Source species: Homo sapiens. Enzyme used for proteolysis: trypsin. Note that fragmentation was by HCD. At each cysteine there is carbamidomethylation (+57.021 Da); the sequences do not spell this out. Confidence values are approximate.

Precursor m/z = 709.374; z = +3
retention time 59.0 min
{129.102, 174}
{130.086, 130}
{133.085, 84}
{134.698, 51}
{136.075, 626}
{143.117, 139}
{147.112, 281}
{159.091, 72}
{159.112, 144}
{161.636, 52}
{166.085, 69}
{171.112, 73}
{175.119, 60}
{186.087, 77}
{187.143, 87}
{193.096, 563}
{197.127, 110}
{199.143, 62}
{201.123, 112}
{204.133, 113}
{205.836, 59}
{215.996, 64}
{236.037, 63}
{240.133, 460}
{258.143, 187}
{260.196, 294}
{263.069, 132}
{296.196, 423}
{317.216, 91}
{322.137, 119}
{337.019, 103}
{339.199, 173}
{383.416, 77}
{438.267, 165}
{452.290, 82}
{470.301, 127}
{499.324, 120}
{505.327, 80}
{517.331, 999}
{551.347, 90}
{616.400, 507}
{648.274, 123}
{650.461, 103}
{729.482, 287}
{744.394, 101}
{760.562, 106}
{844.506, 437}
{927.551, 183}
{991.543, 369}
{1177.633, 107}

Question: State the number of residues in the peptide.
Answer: Residues: 20.

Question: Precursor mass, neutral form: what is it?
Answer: 2125.100 Da, the result of (m/z minus 1.00728) times 3.

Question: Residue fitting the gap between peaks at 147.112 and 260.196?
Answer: For a gap of 113.084, the match is leucine or isoleucine (L/I), with residue mass 113.084.

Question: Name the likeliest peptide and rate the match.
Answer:
1. GYTSWAIGLSVM[Oxidation]DLVGSILK, 0.99

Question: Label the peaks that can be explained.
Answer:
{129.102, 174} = y1-H2O+
{130.086, 130} = y1-NH3+
{133.085, 84} = ?
{134.698, 51} = ?
{136.075, 626} = immonium Y
{143.117, 139} = internal IG-CO
{147.112, 281} = y1+
{159.091, 72} = immonium W
{159.112, 144} = ?
{161.636, 52} = ?
{166.085, 69} = ?
{171.112, 73} = internal IG
{175.119, 60} = ?
{186.087, 77} = ?
{187.143, 87} = y3++
{193.096, 563} = a2+
{197.127, 110} = ?
{199.143, 62} = ?
{201.123, 112} = internal LS
{204.133, 113} = ?
{205.836, 59} = ?
{215.996, 64} = ?
{236.037, 63} = ?
{240.133, 460} = internal GLS-H2O
{258.143, 187} = internal GLS
{260.196, 294} = y2+
{263.069, 132} = internal M[Oxidation]D
{296.196, 423} = ?
{317.216, 91} = ?
{322.137, 119} = b3+
{337.019, 103} = ?
{339.199, 173} = ?
{383.416, 77} = ?
{438.267, 165} = ?
{452.290, 82} = ?
{470.301, 127} = ?
{499.324, 120} = y5-H2O+
{505.327, 80} = ?
{517.331, 999} = y5+
{551.347, 90} = ?
{616.400, 507} = y6+
{648.274, 123} = b6-H2O+
{650.461, 103} = ?
{729.482, 287} = y7+
{744.394, 101} = ?
{760.562, 106} = ?
{844.506, 437} = y8+
{927.551, 183} = y9-CH4SO+
{991.543, 369} = y9+
{1177.633, 107} = y11+

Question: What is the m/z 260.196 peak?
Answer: Ion: y2+. m/z: 260.196. Corresponds to the last 2 residues (LK), charge 1+.

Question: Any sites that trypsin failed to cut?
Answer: No, none.